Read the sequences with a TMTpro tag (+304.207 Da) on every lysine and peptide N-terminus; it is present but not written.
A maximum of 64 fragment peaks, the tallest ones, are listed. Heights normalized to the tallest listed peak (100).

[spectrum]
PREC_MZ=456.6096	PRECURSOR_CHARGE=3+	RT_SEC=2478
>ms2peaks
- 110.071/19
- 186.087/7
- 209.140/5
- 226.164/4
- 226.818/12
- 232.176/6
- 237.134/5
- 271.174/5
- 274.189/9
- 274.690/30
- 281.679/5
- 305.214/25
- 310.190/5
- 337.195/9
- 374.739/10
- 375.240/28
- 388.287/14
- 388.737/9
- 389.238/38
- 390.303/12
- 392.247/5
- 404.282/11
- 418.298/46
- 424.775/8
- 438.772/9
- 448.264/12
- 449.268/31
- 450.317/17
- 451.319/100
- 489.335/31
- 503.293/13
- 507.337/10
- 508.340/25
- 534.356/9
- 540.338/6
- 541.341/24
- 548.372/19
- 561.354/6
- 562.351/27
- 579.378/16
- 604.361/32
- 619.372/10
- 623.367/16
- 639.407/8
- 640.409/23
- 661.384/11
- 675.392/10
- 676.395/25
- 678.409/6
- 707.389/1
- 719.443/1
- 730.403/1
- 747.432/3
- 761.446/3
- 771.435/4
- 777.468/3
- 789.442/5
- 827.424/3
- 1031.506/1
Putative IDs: {"IADGQQK": "very high"}
Elemental formula: C47[13C]14H104N12[15N]4O18; Error: +0.3 ppm; Cleavages seen: 6 of 6; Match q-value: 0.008; Observed mass: 1366.807 Da
Fragment annotation: 226.164 [y1++], 281.679 [y2-NH3++], 305.214 [tag ion], 390.303 [a1], 418.298 [b1], 451.319 [y1], 489.335 [b2], 562.351 [y2-NH3], 579.378 [y2], 604.361 [b3], 661.384 [b4], 747.432 [y4-NH3], 761.446 [a5], 771.435 [b5-H2O], 789.442 [b5]

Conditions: Digestion: trypsin. Instrument = Orbitrap Fusion Lumos.